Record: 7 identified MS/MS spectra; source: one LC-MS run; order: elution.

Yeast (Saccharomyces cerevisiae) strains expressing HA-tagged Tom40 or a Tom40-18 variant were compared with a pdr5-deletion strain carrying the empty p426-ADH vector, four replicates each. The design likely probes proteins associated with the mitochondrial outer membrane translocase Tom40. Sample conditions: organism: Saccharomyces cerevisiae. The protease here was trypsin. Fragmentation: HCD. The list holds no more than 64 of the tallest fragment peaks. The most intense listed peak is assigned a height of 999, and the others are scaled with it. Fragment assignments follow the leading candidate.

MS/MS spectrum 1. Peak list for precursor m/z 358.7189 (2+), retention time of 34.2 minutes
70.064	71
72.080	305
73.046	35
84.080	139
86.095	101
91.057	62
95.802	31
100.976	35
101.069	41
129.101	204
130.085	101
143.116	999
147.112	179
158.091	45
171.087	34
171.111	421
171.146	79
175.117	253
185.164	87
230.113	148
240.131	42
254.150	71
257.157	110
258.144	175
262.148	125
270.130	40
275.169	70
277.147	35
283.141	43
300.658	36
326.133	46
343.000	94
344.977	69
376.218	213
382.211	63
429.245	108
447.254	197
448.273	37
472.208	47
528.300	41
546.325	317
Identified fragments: immonium V at 72.080, immonium K-NH3 at 84.080, immonium Q at 101.069, y1-H2O at 129.101, y1-NH3 at 130.085, a2 at 143.116, y1 at 147.112, b2 at 171.111, internal TQ at 230.113, y2-NH3 at 258.144, y2 at 275.169, y3 at 376.218, y4-H2O at 429.245, y4 at 447.254, y5 at 546.325
Shortlist: {"AVVATQK": "fairly confident, 95%"}
Molecular formula: C31H57N9O10 | Backbone bonds with an ion: 5 of 6

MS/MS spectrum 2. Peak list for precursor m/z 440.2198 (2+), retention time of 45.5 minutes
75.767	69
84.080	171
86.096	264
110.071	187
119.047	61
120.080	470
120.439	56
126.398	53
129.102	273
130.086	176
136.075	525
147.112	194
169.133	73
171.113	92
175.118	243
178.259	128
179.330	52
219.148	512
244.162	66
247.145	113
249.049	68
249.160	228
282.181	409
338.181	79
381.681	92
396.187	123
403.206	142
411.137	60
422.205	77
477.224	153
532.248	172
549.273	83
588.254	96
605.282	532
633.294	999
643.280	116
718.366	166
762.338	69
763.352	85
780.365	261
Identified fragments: immonium F at 120.080, y1 at 175.118, a2 at 219.148, b2 at 247.145, y6-H2O 2+ at 381.681, y3 at 403.206, y4 at 532.248, y5 at 633.294, y6 at 780.365
Shortlist: {"VFTENNR": "confident, 98%"}
Molecular formula: C37H58N12O13 | Backbone bonds with an ion: 5 of 6

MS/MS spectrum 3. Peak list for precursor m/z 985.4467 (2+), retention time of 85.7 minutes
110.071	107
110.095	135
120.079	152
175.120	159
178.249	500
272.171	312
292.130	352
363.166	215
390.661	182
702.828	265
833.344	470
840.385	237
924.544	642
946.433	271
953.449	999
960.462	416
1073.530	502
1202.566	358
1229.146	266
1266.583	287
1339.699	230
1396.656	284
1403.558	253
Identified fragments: immonium H at 110.071, immonium F at 120.079, y1 at 175.120, y2 at 272.171, b3 at 292.130, b4 at 363.166, b8 at 833.344, b9 at 946.433, p-CH4SO 2+ at 953.449, y10-CH4SO at 1073.530, y11 at 1266.583, y13-CH4SO at 1396.656
Shortlist: {"SGFAFGHELGNM(+15.99)FAESPR": "fairly confident, 90%"}
Molecular formula: C87H124N24O27S | Backbone bonds with an ion: 7 of 17

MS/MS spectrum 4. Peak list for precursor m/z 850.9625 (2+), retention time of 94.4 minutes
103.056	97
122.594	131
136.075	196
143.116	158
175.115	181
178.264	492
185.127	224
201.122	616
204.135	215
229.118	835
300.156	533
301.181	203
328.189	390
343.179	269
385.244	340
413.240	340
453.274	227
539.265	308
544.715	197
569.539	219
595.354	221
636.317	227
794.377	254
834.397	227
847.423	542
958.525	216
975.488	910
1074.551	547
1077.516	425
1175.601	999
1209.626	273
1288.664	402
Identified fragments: b2 at 185.127, b3 at 300.156, a4 at 385.244, b4 at 413.240, y8 at 847.423, y9 at 975.488, y10 at 1074.551, y11 at 1175.601, y12 at 1288.664
Shortlist: {"LADLLTVQTSLADNAR": "fairly confident, 90%"}
Molecular formula: C72H125N21O26 | Backbone bonds with an ion: 7 of 15

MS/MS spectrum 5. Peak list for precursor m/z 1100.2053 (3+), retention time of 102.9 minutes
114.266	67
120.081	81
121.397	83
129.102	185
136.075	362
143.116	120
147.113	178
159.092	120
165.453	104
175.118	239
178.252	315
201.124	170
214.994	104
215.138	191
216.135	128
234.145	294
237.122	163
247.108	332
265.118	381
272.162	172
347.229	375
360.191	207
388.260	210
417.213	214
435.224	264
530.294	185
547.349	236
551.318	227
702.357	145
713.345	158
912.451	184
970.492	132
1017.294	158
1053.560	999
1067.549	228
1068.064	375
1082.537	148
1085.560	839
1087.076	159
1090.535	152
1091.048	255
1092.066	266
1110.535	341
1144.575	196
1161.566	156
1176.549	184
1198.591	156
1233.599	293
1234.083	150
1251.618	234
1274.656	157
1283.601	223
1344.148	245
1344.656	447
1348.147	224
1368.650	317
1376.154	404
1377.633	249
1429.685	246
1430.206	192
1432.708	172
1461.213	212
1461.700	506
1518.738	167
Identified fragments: immonium F at 120.081, y1-H2O at 129.102, immonium Y at 136.075, y1 at 147.113, y4-NH3 2+ at 215.138, y2-H2O at 216.135, y2 at 234.145, a2 at 237.122, b2-H2O at 247.108, b2 at 265.118, internal TIG at 272.162, y3 at 347.229, b3-H2O at 360.191, b4-H2O at 417.213, b4 at 435.224, b5-H2O at 530.294, y5 at 547.349, y19 2+ at 1110.535, y10 at 1144.575, y22-CH4SO 2+ at 1251.618, y22 2+ at 1283.601, y24-CH4SO 2+ at 1344.148, y24-CH4SO 2+ 13C at 1344.656, y24 2+ at 1376.154, y25 2+ at 1432.708, y26 2+ at 1461.213
Shortlist: {"YTIGLGQTNMSFVNDREDIYSM(+15.99)SLTVLSK": "fairly confident, 90%"}
Molecular formula: C143H228N36O49S2 | Backbone bonds with an ion: 11 of 28

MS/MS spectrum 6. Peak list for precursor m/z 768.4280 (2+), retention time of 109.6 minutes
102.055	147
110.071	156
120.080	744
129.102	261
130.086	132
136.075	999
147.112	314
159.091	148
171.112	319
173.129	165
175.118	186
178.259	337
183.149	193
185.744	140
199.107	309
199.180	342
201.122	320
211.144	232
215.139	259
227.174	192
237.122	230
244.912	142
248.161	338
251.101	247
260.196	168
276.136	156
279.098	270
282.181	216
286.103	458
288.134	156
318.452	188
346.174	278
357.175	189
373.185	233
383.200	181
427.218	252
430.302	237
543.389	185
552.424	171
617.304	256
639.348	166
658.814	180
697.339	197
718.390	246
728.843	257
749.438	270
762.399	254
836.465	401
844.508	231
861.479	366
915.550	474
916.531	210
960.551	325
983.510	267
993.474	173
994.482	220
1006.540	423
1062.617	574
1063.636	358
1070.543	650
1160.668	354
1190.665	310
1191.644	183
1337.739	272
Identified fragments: immonium F at 120.080, y1-H2O at 129.102, y1-NH3 at 130.086, y1 at 147.112, a2 at 171.112, b2 at 199.107, y2 at 260.196, b3 at 346.174, internal PFQ at 373.185, y4 at 430.302, y5 at 543.389, y8 at 844.508, y9 at 915.550, b9 at 993.474, y10 at 1062.617, y11 at 1190.665, y12 at 1337.739
Shortlist: {"TPFQFADSVIGLIK": "confident, 99%"}
Molecular formula: C73H114N16O20 | Backbone bonds with an ion: 9 of 13
Looks chimeric with: DSTYSM(+15.99)SSTLSLTK, 2+, precursor 768.86. Ions: y2 at 248.161, y7 at 749.438, y8 at 836.465, y9 at 983.510, y10 at 1070.543

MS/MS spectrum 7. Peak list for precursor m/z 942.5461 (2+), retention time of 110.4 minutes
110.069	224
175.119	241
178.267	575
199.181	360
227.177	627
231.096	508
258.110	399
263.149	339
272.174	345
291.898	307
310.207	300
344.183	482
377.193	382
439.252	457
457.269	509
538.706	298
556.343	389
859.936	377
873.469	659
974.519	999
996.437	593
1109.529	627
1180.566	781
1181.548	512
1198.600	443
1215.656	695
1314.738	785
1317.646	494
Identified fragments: a2 at 199.181, b2 at 227.177, b3-H2O at 310.207, b4-H2O at 439.252, b4 at 457.269, y7 at 873.469, y8 at 974.519, y10 at 1215.656, y11 at 1314.738
Shortlist: {"LLTEIVQITGWEQLLK": "fairly confident, 90%"}
Molecular formula: C88H146N20O25 | Backbone bonds with an ion: 6 of 15